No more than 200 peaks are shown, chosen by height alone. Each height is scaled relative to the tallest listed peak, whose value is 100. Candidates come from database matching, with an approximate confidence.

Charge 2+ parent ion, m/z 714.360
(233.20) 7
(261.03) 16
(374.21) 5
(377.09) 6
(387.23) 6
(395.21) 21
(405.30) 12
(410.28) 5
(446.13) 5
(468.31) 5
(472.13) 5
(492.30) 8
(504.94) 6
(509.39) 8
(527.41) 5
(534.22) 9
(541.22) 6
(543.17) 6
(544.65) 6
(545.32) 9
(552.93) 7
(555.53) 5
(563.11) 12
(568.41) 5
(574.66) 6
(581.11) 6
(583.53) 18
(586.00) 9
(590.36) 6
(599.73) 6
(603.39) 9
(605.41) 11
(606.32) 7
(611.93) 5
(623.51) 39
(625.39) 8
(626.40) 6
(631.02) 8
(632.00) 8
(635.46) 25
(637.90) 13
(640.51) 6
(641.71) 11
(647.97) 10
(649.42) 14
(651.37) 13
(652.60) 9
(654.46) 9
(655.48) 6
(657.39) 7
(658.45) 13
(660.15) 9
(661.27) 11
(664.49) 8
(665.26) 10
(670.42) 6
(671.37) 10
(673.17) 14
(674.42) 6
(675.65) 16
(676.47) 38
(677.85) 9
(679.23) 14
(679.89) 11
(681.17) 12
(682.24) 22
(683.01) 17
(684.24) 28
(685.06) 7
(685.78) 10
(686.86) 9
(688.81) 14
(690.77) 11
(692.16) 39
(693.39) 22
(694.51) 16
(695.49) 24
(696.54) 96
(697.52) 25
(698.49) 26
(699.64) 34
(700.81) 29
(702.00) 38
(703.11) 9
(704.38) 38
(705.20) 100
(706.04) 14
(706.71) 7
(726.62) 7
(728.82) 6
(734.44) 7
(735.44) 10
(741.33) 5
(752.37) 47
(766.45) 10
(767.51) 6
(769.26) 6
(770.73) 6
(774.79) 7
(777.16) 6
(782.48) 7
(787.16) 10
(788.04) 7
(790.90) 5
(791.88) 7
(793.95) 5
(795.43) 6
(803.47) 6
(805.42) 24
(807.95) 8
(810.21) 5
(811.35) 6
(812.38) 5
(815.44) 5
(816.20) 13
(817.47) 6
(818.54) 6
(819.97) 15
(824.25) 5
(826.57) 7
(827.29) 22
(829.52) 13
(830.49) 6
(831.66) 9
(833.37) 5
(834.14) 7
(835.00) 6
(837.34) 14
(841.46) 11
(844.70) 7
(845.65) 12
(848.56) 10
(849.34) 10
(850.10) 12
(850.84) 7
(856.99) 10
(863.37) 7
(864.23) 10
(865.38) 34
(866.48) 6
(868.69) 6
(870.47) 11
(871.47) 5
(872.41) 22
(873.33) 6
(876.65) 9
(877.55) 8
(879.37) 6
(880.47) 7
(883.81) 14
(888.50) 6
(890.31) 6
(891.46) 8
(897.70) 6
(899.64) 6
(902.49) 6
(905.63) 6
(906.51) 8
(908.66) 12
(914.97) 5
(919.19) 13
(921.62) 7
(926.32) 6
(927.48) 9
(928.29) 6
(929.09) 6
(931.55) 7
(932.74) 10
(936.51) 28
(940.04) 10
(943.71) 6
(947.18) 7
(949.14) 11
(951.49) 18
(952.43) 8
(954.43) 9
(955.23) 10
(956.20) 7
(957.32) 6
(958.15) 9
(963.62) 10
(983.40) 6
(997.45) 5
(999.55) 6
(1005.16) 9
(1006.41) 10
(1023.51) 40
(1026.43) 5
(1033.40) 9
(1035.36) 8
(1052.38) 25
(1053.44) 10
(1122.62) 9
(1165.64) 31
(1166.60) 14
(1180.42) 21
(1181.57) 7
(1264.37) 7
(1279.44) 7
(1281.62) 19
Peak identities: y(3) at 395.21, y(4) at 509.39, y(5) at 623.51, y(6) at 752.37, y(7) at 865.38, y(8) at 936.51, y(9) at 1023.51, y(10) at 1122.62, y(11)^2 at 635.46, b(4) at 405.30, b(7) at 676.47, b(8) at 805.42, b(12) at 1281.62, b(4)-H2O at 387.23, b(6)-H2O at 545.32, b(9)-NH3 at 902.49, parent-H2O^2 at 705.20, y(7) iso1 at 866.48
Matches:
- SAFVSALENNFTK	almost certain
Mods: none; Monoisotopic mass: 1426.7092 Da; Explained intensity: 20%; Backbone bonds with an ion: 10 of 12; Observed mass: 1426.705 Da

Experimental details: The study's record names Bathymodiolus thermophilus and Bathymodiolus azoricus. Conditions of this sample: material: gill tissue. Enzyme used for proteolysis: trypsin. Low-resolution MS/MS; allow 0.5 m/z on fragment masses.